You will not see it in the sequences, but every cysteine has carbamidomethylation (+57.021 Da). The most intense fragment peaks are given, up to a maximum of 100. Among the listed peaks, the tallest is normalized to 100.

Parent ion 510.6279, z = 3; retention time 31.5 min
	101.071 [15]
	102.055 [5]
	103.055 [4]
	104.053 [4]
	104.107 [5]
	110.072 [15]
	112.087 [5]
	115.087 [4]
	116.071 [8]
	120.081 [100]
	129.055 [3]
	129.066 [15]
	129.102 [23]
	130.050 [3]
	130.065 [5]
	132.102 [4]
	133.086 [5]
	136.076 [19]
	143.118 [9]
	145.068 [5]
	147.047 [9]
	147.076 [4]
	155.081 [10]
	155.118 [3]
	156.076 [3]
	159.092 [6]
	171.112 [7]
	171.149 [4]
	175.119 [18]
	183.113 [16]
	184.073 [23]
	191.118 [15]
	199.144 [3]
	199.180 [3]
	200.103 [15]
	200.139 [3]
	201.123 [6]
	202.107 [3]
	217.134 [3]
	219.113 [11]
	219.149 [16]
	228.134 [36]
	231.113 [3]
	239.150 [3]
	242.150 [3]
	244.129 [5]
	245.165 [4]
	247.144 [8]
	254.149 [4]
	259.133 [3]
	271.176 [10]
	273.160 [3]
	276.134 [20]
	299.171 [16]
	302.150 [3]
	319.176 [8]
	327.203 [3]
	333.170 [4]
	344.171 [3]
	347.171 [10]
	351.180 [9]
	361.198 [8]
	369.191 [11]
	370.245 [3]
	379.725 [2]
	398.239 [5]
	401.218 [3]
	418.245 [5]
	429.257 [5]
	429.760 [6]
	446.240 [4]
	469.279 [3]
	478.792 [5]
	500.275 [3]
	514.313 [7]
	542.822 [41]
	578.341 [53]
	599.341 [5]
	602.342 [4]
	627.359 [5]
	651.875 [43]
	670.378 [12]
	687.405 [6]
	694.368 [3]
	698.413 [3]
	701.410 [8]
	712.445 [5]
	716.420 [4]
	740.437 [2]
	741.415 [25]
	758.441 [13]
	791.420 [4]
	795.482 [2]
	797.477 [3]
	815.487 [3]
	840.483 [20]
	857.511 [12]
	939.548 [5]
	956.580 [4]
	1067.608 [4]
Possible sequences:
* GAVFAGAVVAAVRWR: 99%
Molecular formula: C71H112N22O16
Error: -0.5 ppm
Backbone bonds with an ion: 11 of 14
Order not fixed by the main ion series: G1-A2, A11-R13
Ions assigned: 101.071 [a(2)] | 112.087 [imm R-17] | 120.081 [imm F] | 129.066 [b(2)] | 143.118 [int AV-28] | 159.092 [imm W] | 171.112 [int AV] | 171.149 [int VV-28] | 175.119 [y(1)] | 191.118 [int FA-28] | 199.144 [int VV] | 200.103 [int AGA] | 200.139 [a(3)] | 219.113 [int FA] | 219.149 [int VF-28] | 228.134 [b(3)] | 242.150 [int VAA] | 247.144 [int VF] | 276.134 [int FAG] | 299.171 [int AGAV] | 327.203 [int GAVV] | 344.171 [y(2)-17] | 347.171 [int FAGA] | 361.198 [y(2)] | 379.725 [y(6)^2] | 418.245 [a(5)] | 429.257 [y(7)^2] | 446.240 [b(5)] | 478.792 [y(8)^2] | 500.275 [y(3)-17] | 514.313 [y(9)^2] | 542.822 [y(10)^2] | 578.341 [y(11)^2] | 599.341 [y(4)-17] | 651.875 [y(12)^2] | 670.378 [y(5)-17] | 687.405 [y(5)] | 701.410 [y(13)^2] | 741.415 [y(6)-17] | 758.441 [y(6)] | 840.483 [y(7)-17] | 857.511 [y(7)] | 939.548 [y(8)-17] | 956.580 [y(8)] | 1067.608 [y(10)-17]

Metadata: Source organism: Homo sapiens. The sample: strain: EBV-transformed B-lymphoblastoid cell line; material: cells; medium: RPMI with 10% fetal calf serum; extract: HLA-DQ bound peptides, anti-DQ affinity purification and acid elution; method: nano-LC C18, Q Exactive data-dependent acquisition, positive mode. Fragmentation was carried out by HCD.